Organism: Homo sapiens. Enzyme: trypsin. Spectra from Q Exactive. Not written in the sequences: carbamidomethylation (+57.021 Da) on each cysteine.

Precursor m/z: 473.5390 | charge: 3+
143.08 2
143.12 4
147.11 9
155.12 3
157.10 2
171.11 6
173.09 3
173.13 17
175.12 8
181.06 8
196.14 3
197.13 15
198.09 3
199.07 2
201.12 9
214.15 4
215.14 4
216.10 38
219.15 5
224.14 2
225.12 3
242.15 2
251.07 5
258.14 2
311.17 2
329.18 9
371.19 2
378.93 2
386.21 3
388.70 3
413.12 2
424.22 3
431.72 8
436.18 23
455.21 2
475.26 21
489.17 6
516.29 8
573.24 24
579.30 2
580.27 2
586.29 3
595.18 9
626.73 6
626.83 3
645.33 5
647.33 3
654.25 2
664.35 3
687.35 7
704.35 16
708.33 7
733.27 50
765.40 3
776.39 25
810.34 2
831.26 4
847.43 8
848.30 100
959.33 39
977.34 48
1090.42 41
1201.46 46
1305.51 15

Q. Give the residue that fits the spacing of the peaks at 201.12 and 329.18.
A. The gap equals 128.06 and corresponds to glutamine (Q), which has a residue mass of 128.06.

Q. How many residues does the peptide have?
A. 11 residues long.

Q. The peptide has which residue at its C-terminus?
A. Lysine (K).

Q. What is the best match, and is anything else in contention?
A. LSQLEN(deam)CHCEK
Certainty: confident, 99%

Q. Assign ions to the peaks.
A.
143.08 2 unknown
143.12 4 unknown
147.11 9 y1
155.12 3 unknown
157.10 2 unknown
171.11 6 unknown
173.09 3 unknown
173.13 17 a2
175.12 8 unknown
181.06 8 unknown
196.14 3 unknown
197.13 15 unknown
198.09 3 int(SQ-H2O)
199.07 2 unknown
201.12 9 b2
214.15 4 int(QL-CO)
215.14 4 unknown
216.10 38 int(SQ)
219.15 5 unknown
224.14 2 unknown
225.12 3 unknown
242.15 2 int(QL)
251.07 5 unknown
258.14 2 y2-H2O
311.17 2 b3-H2O
329.18 9 b3
371.19 2 int(QLE)
378.93 2 unknown
386.21 3 unknown
388.70 3 unknown
413.12 2 int(N(deam)CH)
424.22 3 unknown
431.72 8 unknown
436.18 23 y3
455.21 2 unknown
475.26 21 unknown
489.17 6 y7(2+)
516.29 8 unknown
573.24 24 y4
579.30 2 unknown
580.27 2 unknown
586.29 3 unknown
595.18 9 unknown
626.73 6 unknown
626.83 3 unknown
645.33 5 unknown
647.33 3 unknown
654.25 2 unknown
664.35 3 unknown
687.35 7 unknown
704.35 16 unknown
708.33 7 unknown
733.27 50 y5
765.40 3 unknown
776.39 25 unknown
810.34 2 unknown
831.26 4 unknown
847.43 8 unknown
848.30 100 y6
959.33 39 y7-H2O
977.34 48 y7
1090.42 41 y8
1201.46 46 y9-NH3
1305.51 15 y10